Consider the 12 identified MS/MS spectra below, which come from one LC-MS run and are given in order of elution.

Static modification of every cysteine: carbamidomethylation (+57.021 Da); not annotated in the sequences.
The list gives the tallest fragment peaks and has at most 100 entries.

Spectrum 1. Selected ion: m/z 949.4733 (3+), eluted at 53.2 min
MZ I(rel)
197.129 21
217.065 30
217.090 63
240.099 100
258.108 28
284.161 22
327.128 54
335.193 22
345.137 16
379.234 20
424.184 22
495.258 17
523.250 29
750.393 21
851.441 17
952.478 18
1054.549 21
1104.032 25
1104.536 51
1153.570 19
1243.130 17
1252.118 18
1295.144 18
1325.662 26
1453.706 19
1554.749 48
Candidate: EQSPVVTVVESHTQGNTTTTTSQVTSK (0.90)
Peaks accounted for:
- 335.193: y3 +TSK
- 750.393: y7
- 851.441: y8 +T
- 952.478: y9 +T
- 1325.662: y13
- 1453.706: y14 +Q
- 1554.749: y15 +T
- 1104.032: y21(2+)
- 1153.570: y22(2+) +V
- 1295.144: y25(2+) +SPV
- 258.108: b2 +EQ
- 345.137: b3 +S
- 1243.130: y24-17(2+)
- 240.099: b2-18
- 327.128: b3-18
- 424.184: b4-18
- 523.250: b5-18
- 197.129: internal PV
- 284.161: internal SPV
- 1104.536: y21(2+) M+1

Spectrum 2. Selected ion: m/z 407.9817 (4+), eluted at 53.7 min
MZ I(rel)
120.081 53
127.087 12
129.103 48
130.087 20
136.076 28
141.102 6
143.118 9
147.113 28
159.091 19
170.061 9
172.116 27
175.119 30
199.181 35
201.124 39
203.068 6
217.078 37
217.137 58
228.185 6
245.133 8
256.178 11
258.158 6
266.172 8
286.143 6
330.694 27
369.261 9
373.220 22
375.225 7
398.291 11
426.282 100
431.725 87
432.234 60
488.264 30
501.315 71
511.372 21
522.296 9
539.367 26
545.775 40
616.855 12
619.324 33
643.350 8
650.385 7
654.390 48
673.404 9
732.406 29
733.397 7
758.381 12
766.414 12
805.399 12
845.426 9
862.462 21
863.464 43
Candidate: RVLGLDLSDESLRR (0.99)
Peaks accounted for:
- 175.119: y1 +R
- 266.172: y4(2+) +SLR
- 330.694: y5(2+) +E
- 431.725: y7(2+) +SD
- 488.264: y8(2+) +L
- 545.775: y9(2+) +D
- 256.178: b2 +RV
- 369.261: b3 +L
- 426.282: b4 +G
- 539.367: b5 +L
- 654.390: b6 +D
- 643.350: y5-17
- 758.381: y6-17
- 120.081: b2-17(2+)
- 228.185: a2
- 511.372: a5
Another precursor seems to contribute: MLLPDKFVEK (3+), giving y1 147.113, b2 245.133, y3 375.225, y4 522.296, y5 650.385, y7 862.462

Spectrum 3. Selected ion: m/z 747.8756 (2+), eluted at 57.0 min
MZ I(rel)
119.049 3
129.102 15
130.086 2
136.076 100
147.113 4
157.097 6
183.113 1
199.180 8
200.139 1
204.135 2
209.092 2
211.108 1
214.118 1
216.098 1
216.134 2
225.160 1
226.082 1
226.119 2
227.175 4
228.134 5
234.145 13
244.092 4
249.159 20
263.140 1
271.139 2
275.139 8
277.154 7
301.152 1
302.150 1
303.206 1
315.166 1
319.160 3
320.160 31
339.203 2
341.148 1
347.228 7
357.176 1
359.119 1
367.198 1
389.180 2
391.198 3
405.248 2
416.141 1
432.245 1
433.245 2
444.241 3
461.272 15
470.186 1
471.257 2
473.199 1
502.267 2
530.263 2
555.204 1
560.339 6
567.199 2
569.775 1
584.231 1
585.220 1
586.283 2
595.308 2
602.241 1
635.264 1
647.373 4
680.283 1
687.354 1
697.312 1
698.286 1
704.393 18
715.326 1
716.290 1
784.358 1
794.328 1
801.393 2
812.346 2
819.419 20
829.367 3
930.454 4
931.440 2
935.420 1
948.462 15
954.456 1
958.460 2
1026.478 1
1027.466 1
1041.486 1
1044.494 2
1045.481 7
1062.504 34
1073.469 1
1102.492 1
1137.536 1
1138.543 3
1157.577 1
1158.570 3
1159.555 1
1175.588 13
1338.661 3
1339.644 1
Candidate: GVYLNEDGSVNLSK (0.99)
Peaks accounted for:
- 147.113: y1 +K
- 234.145: y2 +S
- 347.228: y3 +L
- 461.272: y4 +N
- 560.339: y5 +V
- 647.373: y6 +S
- 704.393: y7 +G
- 819.419: y8 +D
- 948.462: y9 +E
- 1062.504: y10 +N
- 1175.588: y11 +L
- 1338.661: y12 +Y
- 157.097: b2 +GV
- 320.160: b3 +Y
- 433.245: b4 +L
- 130.086: y1-17
- 216.134: y2-18
- 444.241: y4-17
- 930.454: y9-18
- 931.440: y9-17
- 1044.494: y10-18
- 1045.481: y10-17
- 1157.577: y11-18
- 1158.570: y11-17
- 302.150: b3-18
- 530.263: b5-17
- 129.102: a2
- 405.248: a4
- 200.139: internal LN-28
- 214.118: internal VN
- 216.098: internal NE-28
- 226.082: internal NE-18
- 228.134: internal LN
- 244.092: internal NE
- 249.159: internal YL-28
- 263.140: internal VY
- 277.154: internal YL
- 301.152: internal SVN
- 315.166: internal NLS
- 357.176: internal LNE
- 359.119: internal NED
- 391.198: internal YLN
- 416.141: internal NEDG
- 136.076: imm. Y

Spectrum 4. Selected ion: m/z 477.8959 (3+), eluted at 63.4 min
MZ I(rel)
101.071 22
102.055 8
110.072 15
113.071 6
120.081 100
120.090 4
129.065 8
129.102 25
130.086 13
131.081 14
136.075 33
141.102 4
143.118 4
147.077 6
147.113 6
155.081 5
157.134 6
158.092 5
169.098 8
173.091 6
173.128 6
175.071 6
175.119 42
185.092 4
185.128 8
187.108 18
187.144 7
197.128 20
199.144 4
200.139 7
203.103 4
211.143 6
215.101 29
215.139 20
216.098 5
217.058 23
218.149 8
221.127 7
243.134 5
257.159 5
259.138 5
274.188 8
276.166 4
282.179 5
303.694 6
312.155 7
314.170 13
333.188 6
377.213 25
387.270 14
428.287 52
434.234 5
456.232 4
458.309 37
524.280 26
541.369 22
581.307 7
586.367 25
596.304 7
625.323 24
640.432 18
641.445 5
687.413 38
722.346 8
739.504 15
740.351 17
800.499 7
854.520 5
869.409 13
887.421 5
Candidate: ELSSQFDTFTTR (0.99)
Peaks accounted for:
- 175.119: y1 +R
- 276.166: y2 +T
- 377.213: y3 +T
- 524.280: y4 +F
- 625.323: y5 +T
- 740.351: y6 +D
- 887.421: y7 +F
- 243.134: b2 +EL
- 158.092: y1-17
- 259.138: y2-17
- 722.346: y6-18
- 869.409: y7-18
- 312.155: b3-18
- 102.055: a1
- 215.139: a2
- 101.071: imm. Q
- 120.081: imm. F

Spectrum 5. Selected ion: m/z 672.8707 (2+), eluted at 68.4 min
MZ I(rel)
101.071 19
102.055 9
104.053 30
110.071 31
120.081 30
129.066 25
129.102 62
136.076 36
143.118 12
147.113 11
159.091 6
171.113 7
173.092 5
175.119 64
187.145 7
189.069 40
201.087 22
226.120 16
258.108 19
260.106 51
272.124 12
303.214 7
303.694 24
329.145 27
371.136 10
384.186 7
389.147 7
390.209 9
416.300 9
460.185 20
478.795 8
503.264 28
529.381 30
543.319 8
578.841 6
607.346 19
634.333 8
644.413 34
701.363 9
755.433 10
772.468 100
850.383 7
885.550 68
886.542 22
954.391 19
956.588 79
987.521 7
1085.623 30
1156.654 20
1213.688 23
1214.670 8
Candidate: MGAEAIQDLLKR (0.99)
Peaks accounted for:
- 175.119: y1 +R
- 303.214: y2 +K
- 416.300: y3 +L
- 529.381: y4 +L
- 644.413: y5 +D
- 772.468: y6 +Q
- 885.550: y7 +I
- 956.588: y8 +A
- 478.795: y8(2+)
- 1085.623: y9 +E
- 543.319: y9(2+)
- 1156.654: y10 +A
- 578.841: y10(2+)
- 1213.688: y11 +G
- 607.346: y11(2+)
- 189.069: b2 +MG
- 260.106: b3 +A
- 389.147: b4 +E
- 460.185: b5 +A
- 755.433: y6-17
- 371.136: b4-18
- 129.066: internal GA
- 173.092: internal AE-28
- 201.087: internal AE
- 258.108: internal GAE
- 272.124: internal AEA
- 329.145: internal GAEA
- 101.071: imm. Q
- 102.055: imm. E
- 104.053: imm. M

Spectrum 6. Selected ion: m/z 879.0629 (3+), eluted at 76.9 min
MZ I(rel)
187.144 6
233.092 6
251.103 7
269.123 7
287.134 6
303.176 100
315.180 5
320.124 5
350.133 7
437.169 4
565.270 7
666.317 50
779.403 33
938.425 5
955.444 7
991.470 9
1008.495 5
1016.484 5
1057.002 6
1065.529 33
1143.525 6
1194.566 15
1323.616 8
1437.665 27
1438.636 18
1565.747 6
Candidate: ADYSSMAGTWKNEEGQTLTFDQR (0.99)
Peaks accounted for:
- 303.176: y2 +QR
- 565.270: y4 +FD
- 666.317: y5 +T
- 779.403: y6 +L
- 1008.495: y8 +QT
- 1065.529: y9 +G
- 1194.566: y10 +E
- 1323.616: y11 +E
- 1437.665: y12 +N
- 1565.747: y13 +K
- 955.444: y16(2+) +GTW
- 1143.525: y20(2+)
- 350.133: b3 +ADY
- 437.169: b4 +S
- 991.470: y8-17
- 233.092: internal YS-18
- 251.103: internal YS
- 269.123: internal GQT-18
- 287.134: internal GQT
- 315.180: internal WK

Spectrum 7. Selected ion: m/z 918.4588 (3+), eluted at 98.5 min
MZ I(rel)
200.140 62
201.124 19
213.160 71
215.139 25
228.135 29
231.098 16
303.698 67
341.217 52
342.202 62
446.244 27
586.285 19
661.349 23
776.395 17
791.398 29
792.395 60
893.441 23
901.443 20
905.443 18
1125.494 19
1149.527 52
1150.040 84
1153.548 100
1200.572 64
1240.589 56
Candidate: NLLSATSEVQATVAQSPYTMGQEVTK (0.90)
Peaks accounted for:
- 661.349: y6
- 792.395: y7 +M
- 893.441: y8 +T
- 1153.548: y10 +PY
- 1240.589: y11 +S
- 228.135: b2 +NL
- 341.217: b3 +L
- 200.140: a2
- 201.124: internal LS

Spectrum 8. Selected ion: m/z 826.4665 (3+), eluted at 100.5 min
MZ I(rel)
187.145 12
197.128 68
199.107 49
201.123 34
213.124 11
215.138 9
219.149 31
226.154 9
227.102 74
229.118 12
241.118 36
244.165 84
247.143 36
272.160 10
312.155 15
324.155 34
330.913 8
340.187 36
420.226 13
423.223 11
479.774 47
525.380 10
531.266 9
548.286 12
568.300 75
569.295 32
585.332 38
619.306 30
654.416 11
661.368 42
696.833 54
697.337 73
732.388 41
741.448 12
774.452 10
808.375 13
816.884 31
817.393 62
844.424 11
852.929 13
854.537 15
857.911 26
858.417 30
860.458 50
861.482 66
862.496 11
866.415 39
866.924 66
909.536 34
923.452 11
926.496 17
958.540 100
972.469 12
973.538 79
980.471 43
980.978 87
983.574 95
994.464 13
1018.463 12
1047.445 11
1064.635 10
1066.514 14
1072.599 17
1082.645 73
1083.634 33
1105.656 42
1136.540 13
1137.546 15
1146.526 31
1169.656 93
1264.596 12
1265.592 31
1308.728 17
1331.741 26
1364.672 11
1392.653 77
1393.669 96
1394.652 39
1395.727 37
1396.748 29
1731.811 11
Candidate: AKVILESIEVPEPVIQLM[Oxidation]VEPK (0.99)
Peaks accounted for:
- 244.165: y2 +PK
- 619.306: y5 +M[Oxidation]VE
- 732.388: y6 +L
- 860.458: y7 +Q
- 973.538: y8 +I
- 1072.599: y9 +V
- 1169.656: y10 +P
- 585.332: y10(2+)
- 525.380: b5
- 654.416: b6 +E
- 741.448: b7 +S
- 854.537: b8 +I
- 983.574: b9 +E
- 1082.645: b10 +V
- 1308.728: b12 +PE
- 226.154: y2-18
- 909.536: y8-64
- 1105.656: y10-64
- 1064.635: b10-18
- 324.155: internal PEP
- 423.223: internal VPEP

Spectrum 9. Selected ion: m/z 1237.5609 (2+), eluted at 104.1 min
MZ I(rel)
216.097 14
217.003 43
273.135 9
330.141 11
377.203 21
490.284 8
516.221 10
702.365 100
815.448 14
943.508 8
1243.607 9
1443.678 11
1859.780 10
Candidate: TNNWVDDGEAENWQLPDLTEK (0.90)
Peaks accounted for:
- 377.203: y3 +TEK
- 490.284: y4 +L
- 702.365: y6 +PD
- 815.448: y7 +L
- 943.508: y8 +Q
- 1243.607: y10 +NW
- 216.097: b2 +TN
- 330.141: b3 +N
- 516.221: b4 +W

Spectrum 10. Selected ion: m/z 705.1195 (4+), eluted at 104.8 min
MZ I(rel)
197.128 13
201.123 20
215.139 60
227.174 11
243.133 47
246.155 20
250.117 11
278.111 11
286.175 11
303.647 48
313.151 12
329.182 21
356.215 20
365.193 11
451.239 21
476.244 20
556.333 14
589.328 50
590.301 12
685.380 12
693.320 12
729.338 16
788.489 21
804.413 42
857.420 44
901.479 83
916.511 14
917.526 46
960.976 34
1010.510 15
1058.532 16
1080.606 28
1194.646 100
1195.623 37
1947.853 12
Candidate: VTELLELVGLTDRAENYPSQLSGGQK (0.90)
Peaks accounted for:
- 476.244: y5
- 589.328: y6 +L
- 804.413: y8 +SQ
- 901.479: y9 +P
- 451.239: y9(2+)
- 960.976: y18(2+)
- 1010.510: y19(2+) +V
- 201.123: b2 +VT
- 556.333: b5 +ELL
- 685.380: b6 +E
- 1058.532: y20-17(2+)
- 313.151: internal PSQ
- 329.182: internal SQL
- 356.215: internal ELL

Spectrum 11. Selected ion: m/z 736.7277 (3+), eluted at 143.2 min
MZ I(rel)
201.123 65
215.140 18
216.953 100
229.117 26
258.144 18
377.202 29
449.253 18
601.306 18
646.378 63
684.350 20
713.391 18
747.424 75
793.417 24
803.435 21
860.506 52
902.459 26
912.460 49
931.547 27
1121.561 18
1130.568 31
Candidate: DLPKEIDTFAFALTGLVTEK (0.90)
Peaks accounted for:
- 377.202: y3 +TEK
- 646.378: y6 +GLV
- 747.424: y7 +T
- 860.506: y8 +L
- 931.547: y9 +A
- 229.117: b2 +DL
- 912.460: b8
- 1130.568: b10 +FA
- 258.144: y2-18
- 201.123: a2
- 215.140: internal LT
- 684.350: internal PKEIDT

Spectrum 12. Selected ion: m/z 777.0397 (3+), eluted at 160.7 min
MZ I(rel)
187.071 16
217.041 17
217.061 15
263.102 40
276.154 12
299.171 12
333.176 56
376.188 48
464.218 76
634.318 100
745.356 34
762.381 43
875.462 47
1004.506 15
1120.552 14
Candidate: FDLLTGMVGEFDELQGIMGEK (0.90)
Peaks accounted for:
- 276.154: y2 +EK
- 333.176: y3 +G
- 464.218: y4 +M
- 634.318: y6 +GI
- 762.381: y7 +Q
- 875.462: y8 +L
- 1004.506: y9 +E
- 263.102: b2 +FD
- 376.188: b3 +L
- 745.356: y7-17
- 187.071: internal GE
- 299.171: internal LQG

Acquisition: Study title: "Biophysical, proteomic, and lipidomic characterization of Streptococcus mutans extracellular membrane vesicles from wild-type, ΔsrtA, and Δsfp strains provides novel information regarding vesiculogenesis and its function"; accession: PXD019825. Species sampled: Streptococcus mutans serotype C. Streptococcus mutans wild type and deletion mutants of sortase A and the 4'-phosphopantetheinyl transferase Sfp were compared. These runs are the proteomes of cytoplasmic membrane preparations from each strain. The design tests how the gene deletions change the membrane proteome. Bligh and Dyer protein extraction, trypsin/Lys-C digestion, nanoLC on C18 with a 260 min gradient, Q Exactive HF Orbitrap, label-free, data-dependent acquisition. Experimental condition: material: cytoplasmic membrane; medium: Terleckyj defined medium; genotype: srtA deletion. The proteins had been digested by trypsin. Measured on Q Exactive HF.